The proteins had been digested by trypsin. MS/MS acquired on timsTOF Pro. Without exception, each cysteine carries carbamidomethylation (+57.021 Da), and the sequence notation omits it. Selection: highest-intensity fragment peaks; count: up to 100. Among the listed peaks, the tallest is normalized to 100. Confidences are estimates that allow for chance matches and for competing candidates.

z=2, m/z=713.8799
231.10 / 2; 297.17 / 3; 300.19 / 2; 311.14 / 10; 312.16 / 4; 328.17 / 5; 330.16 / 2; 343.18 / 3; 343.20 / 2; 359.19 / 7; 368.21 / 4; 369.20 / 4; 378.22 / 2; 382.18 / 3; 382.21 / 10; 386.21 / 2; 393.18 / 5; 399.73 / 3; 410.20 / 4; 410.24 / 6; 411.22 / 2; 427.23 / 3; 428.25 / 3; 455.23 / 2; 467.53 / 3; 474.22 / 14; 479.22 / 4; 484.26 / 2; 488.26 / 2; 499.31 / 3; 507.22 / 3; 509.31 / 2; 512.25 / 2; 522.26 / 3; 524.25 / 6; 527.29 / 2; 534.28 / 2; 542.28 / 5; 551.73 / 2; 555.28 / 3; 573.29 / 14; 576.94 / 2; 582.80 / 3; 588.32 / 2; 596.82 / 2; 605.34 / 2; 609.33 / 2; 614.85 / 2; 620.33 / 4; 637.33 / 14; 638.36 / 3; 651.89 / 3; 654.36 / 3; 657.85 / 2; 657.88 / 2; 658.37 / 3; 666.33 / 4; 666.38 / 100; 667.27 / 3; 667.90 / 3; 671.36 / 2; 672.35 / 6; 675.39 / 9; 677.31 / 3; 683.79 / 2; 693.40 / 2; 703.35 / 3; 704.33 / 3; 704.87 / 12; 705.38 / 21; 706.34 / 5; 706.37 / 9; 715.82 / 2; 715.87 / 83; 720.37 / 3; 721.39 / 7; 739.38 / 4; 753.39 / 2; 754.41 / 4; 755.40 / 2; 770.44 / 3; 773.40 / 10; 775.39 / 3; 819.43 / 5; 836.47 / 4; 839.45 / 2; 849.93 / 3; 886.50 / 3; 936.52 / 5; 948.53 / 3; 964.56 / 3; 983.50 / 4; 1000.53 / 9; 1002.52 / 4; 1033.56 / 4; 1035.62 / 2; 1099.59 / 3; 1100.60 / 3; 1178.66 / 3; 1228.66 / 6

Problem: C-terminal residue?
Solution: Aspartate [D].

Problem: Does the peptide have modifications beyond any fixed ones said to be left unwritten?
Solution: No, none to report.

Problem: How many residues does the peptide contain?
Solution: A total of 13 residues.

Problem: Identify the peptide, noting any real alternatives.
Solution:
  QAQVNLTVVDKPD [near certain, 99%]

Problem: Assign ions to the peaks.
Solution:
y(2) +PD: 231.10
y(3) +K: 359.19
y(4) +D: 474.22
y(5) +V: 573.29
y(6) +V: 672.35
y(7) +T: 773.40
y(8) +L: 886.50
y(9) +N: 1000.53
y(10) +V: 1099.59
b(3) +QAQ: 328.17
b(4) +V: 427.23
b(6) +NL: 654.36
b(7) +T: 755.40
y(5)-H2O: 555.28
y(9)-NH3: 983.50
y(11)-H2O²⁺: 605.34
b(3)-NH3: 311.14
b(4)-NH3: 410.20
b(5)-NH3: 524.25
b(6)-NH3: 637.33
b(8)-H2O: 836.47
b(9)-NH3: 936.52
b(11)-H2O: 1178.66
b(12)-H2O²⁺: 638.36
precursor-H2O²⁺: 704.87
precursor-NH3²⁺: 705.38
int VDK: 343.20
int VNLT: 428.25

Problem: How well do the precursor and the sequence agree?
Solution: The theoretical value, m/z 713.8805, yields a relative error of -0.8 ppm.

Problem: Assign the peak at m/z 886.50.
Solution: At m/z 886.50: y(8), corresponding to the last 8 residues (LTVVDKPD), charge 1+.

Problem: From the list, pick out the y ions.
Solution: y2, y3, y4, y5, y6, y7, y8, y9 and y10.

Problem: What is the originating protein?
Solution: Myosin light chain kinase, smooth muscle (JEQ12_001429, A0A836AQA7), residues 1565 to 1577 (shared; other genes: 1).